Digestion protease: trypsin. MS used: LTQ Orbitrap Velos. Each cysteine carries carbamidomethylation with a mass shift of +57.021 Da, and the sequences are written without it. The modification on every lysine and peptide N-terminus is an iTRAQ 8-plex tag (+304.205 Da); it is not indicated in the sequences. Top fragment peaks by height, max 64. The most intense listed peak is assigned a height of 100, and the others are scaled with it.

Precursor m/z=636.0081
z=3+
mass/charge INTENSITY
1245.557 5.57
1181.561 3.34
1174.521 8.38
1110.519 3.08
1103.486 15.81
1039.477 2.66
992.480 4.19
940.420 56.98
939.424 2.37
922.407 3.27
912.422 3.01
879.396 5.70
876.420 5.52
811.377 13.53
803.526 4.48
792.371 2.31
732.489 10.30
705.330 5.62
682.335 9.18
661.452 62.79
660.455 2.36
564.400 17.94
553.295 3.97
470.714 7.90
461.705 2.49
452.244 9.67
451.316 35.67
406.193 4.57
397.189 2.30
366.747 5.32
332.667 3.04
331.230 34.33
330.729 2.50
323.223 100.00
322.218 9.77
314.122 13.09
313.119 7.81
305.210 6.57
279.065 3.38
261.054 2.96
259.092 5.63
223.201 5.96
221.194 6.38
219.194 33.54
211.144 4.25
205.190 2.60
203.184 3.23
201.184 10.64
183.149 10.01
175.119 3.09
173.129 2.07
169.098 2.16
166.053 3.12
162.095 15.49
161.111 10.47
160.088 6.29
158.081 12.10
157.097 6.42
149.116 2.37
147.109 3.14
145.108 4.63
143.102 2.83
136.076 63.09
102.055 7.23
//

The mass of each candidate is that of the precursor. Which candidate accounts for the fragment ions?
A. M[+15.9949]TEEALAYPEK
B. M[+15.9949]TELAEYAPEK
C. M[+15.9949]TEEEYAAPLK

C, namely M[+15.9949]TEEEYAAPLK. b and y ions that find a matching peak: 5 for A, 4 for B and 15 for C.

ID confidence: 99%
Identified fragments: imm E = 102.055 | imm Y = 136.076 | internal-AP = 169.098 | internal-PL-28 = 183.149 | internal-PL = 211.144 | internal-EE = 259.092 | intact tag = 305.210 | y3^2 = 331.230 | y4^2 = 366.747 | y1 = 451.316 | b1 = 452.244 | b2 = 553.295 | y2 = 564.400 | y3 = 661.452 | b3 = 682.335 | y4 = 732.489 | y5 = 803.526 | b4 = 811.377 | b5-64 = 876.420 | a5 = 912.422 | b5-18 = 922.407 | b5 = 940.420 | b6 = 1103.486 | b7-64 = 1110.519 | b7 = 1174.521 | b8-64 = 1181.561 | b8 = 1245.557